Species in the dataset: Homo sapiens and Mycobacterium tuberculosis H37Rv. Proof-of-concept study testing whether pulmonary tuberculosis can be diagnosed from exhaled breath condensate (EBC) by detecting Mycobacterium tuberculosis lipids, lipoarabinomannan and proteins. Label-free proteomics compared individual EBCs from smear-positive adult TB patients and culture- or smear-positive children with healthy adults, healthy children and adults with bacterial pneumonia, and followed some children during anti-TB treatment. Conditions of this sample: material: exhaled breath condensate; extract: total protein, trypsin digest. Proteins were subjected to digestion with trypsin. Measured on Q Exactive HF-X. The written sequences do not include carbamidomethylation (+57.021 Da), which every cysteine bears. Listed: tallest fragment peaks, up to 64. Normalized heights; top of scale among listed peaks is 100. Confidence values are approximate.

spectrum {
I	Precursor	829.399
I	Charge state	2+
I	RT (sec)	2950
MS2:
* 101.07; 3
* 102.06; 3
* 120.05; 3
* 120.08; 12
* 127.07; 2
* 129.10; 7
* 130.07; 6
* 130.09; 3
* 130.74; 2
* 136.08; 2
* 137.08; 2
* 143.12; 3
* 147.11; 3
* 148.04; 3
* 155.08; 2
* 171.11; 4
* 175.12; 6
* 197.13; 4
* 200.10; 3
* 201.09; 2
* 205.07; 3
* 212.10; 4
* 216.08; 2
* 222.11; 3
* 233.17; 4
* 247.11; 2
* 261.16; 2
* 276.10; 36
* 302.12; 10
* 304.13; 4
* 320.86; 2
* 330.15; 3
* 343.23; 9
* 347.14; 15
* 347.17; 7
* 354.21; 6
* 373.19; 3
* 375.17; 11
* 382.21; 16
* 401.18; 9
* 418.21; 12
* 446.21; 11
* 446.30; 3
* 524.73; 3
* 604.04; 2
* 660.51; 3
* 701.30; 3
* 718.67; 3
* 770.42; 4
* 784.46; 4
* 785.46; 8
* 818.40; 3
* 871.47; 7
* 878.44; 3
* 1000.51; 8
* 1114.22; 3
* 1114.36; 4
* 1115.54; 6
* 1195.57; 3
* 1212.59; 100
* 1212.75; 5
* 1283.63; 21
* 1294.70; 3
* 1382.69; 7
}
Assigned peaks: 175.12 -> y1 +R | 770.42 -> y6 | 871.47 -> y7 +T | 1000.51 -> y8 +E | 1115.54 -> y9 +D | 1212.59 -> y10 +P | 1283.63 -> y11 +A | 1382.69 -> y12 +V | 276.10 -> b3 +AGM(+15.99) | 375.17 -> b4 +V | 446.21 -> b5 +A | 212.10 -> b3-CH4SO | 382.21 -> b5-CH4SO | 101.07 -> a2 | 347.17 -> a4 | 418.21 -> a5 | 143.12 -> int VA-CO | 171.11 -> int VA | 205.07 -> int GM(+15.99) | 233.17 -> int FL-CO | 247.11 -> int M(+15.99)V | 261.16 -> int FL | 304.13 -> int GM(+15.99)V | 102.06 -> E immonium | 120.08 -> F immonium | 136.08 -> Y immonium
Proposed peptide: AGM(+15.99)VAPDETTYAFLR (99%)
Molecular formula: C73H112N18O24S; Calculated monoisotopic mass: 1656.7818 Da; Explained intensity: 65%; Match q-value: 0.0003; From protein: 3-isopropylmalate dehydratase large subunit (leuC, P9WQF5); Protein positions: 237-251; Precursor neutral mass: 1656.783 Da; Residues whose order the peaks leave open: A1-M3, T10-L14